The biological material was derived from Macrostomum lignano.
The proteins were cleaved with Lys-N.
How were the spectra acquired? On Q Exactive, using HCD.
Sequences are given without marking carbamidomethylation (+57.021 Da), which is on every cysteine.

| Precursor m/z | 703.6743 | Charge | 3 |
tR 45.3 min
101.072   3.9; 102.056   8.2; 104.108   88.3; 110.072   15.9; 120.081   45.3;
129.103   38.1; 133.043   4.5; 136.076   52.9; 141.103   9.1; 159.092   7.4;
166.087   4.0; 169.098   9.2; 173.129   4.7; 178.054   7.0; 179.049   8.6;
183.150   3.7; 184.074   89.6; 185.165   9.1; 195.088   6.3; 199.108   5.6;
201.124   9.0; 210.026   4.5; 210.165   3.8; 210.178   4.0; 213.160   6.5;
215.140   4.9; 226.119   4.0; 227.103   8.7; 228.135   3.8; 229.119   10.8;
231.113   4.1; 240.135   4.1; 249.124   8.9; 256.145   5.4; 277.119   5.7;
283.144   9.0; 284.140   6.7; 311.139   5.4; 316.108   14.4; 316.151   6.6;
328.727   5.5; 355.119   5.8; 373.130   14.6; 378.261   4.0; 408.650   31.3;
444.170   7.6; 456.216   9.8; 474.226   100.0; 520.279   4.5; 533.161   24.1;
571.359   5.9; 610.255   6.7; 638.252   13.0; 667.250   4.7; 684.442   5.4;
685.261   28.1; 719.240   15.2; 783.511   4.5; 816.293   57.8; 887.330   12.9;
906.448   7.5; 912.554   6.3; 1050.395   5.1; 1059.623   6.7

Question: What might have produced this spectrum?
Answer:
1. KTKNVLVEFYAPWCGHC - very high, 99%

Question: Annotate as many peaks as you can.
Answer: 102.056 immonium E | 110.072 immonium H | 120.081 immonium F | 133.043 immonium C(cam) | 136.076 immonium Y | 159.092 immonium W | 179.049 y1 | 228.135 b4-NH3++ | 316.108 y2 | 355.119 y3-H2O | 373.130 y3 | 408.650 y6++ | 444.170 y7++ | 533.161 y4 | 571.359 b5 | 638.252 internal PWCGH | 684.442 b6 | 719.240 y5 | 783.511 b7 | 816.293 y6 | 887.330 y7 | 912.554 b8 | 1050.395 y8 | 1059.623 b9

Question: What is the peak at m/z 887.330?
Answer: m/z: 887.330 | Ion: y7 | Description: the last 7 residues (APWCGHC), charge 1+

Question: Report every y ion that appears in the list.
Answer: y1, y2, y3, y4, y5, y6, y7 and y8.

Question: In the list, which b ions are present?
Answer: b5, b6, b7, b8 and b9.

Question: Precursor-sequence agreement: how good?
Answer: Calculated m/z: 703.6730; error: +1.8 ppm.